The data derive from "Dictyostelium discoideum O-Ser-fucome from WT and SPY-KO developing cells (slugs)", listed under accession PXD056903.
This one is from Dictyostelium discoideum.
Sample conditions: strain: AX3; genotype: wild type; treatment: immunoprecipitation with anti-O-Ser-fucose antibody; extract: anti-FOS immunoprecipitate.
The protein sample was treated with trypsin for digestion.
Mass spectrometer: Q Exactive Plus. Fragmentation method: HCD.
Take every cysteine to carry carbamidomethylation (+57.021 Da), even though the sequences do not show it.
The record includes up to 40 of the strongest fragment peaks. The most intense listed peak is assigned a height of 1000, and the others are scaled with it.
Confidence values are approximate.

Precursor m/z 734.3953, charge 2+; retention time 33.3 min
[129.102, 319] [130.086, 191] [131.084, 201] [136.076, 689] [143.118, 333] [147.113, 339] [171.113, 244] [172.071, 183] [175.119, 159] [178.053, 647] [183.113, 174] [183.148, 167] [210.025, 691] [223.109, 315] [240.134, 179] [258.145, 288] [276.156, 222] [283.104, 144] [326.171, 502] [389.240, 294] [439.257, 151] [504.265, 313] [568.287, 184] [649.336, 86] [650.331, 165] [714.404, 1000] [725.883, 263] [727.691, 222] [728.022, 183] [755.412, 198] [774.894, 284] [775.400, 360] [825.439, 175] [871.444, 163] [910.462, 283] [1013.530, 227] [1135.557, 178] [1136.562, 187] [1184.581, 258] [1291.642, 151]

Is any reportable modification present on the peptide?
Modifications to report: none.

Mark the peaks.
147.113: y1; 276.156: y2; 389.240: y3; 504.265: y4; 714.404: y6; 1013.530: y9; 1184.581: y11; 649.336: y12 2+; 171.113: b2; 129.102: y1-H2O; 130.086: y1-NH3; 258.145: y2-H2O; 825.439: y7-NH3; 143.118: a2; 725.883: parent-NH3 2+; 326.171: int(PID); 439.257: int(PIDL)

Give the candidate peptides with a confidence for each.
IGIGNGNQPIDLEK, probability 0.99

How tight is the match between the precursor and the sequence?
Theoretical m/z 734.3937; mass error +2.1 ppm.

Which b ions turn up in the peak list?
b2.